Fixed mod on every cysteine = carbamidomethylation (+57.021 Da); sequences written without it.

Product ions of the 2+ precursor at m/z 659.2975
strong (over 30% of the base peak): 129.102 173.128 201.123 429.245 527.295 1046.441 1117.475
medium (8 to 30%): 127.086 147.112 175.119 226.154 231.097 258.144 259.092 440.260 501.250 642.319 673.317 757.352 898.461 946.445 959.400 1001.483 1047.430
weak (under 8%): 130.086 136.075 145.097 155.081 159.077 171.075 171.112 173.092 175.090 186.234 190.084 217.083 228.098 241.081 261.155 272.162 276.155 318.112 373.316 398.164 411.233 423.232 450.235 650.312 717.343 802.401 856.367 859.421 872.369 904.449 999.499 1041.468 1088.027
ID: TVASSDDDSPPAR, almost certain
Molecular formula: C52H84N16O24; Calculated mass: 1316.5844 Da; Precursor error: -3.0 ppm; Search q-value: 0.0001; Observed mass: 1316.580 Da; Order not fixed by the main ion series: T1-V2, P10-A12
What each peak is:
internal-AS	159.077
internal-VA	171.112
a2	173.128
y1	175.119
b2	201.123
internal-VAS	258.144
b3	272.162
y4-NH3	423.232
y4	440.260
y5	527.295
y6	642.319
y7	757.352
y8	872.369
y9	959.400
y10	1046.441
y11	1117.475

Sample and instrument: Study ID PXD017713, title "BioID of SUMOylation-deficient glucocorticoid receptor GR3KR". The biological material was derived from Homo sapiens. Sample details: strain: Flp-In 293 T-REx; material: cells; genotype: BirA*-GR3KR SUMOylation-deficient glucocorticoid receptor (K277,293,703R), tetracycline-inducible; treatment: dexamethasone; time: 6 h; extract: Strep-Tactin biotin pull-down. Enzymatic digestion was performed using trypsin. Setup: LTQ Orbitrap Elite, HCD.